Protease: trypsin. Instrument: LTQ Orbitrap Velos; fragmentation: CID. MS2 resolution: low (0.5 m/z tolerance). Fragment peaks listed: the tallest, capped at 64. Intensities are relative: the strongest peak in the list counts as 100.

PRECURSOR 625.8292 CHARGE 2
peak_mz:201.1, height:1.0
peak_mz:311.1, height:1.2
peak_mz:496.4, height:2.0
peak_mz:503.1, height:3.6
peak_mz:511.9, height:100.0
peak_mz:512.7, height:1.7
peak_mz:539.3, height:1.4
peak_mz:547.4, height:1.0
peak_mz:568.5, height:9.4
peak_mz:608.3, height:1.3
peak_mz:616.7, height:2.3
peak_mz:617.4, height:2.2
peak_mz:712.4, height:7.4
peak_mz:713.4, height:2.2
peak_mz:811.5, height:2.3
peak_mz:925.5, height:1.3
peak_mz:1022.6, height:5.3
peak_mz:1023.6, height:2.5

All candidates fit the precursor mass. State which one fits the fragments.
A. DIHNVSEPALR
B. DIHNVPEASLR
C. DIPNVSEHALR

It is C, DIPNVSEHALR.

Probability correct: 0.99
Explained peaks: a2 at 201.1, y4 at 496.4, y9^2 at 511.9, b5 at 539.3, y10^2 at 568.5, precursor-18^2 at 616.7, y6 at 712.4, y6 13C at 713.4, y7 at 811.5, y8 at 925.5, y9 at 1022.6, y9 13C at 1023.6